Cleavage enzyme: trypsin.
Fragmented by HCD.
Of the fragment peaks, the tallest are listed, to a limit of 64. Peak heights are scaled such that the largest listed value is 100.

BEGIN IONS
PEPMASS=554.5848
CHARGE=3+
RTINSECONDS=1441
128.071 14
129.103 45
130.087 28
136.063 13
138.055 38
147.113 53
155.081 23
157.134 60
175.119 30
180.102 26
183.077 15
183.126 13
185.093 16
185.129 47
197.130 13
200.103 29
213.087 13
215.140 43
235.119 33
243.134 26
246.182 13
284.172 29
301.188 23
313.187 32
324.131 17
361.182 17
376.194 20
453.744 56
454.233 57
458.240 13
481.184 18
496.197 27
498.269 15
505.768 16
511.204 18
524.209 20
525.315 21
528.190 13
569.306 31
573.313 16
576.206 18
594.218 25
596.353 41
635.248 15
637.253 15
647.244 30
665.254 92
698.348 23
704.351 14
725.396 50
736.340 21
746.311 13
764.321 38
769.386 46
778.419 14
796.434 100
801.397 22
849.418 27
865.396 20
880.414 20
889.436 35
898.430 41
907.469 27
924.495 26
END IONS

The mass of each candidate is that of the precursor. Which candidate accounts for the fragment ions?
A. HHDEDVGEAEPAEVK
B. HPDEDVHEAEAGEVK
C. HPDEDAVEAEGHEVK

Select C (HPDEDAVEAEGHEVK).

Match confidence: 99%
Ions assigned:
147.113: y1+
246.182: y2+
569.306: y5+
698.348: y6+
769.386: y7+
898.430: y8+
235.119: b2+
594.218: b5+
665.254: b6+
764.321: b7+
129.103: y1-H2O+
130.087: y1-NH3+
376.194: y7-H2O++
880.414: y8-H2O+
576.206: b5-H2O+
647.244: b6-H2O+
746.311: b7-H2O+
324.131: int(EGH)
Likely co-fragmented peptide: LAQAEAAGLHK, charge 2, m/z 554.81; its peaks: b2+ 185.129, y2+ 284.172, b3+ 313.187, y5+ 525.315, y6+ 596.353, y7+ 725.396, y8+ 796.434, y9+ 924.495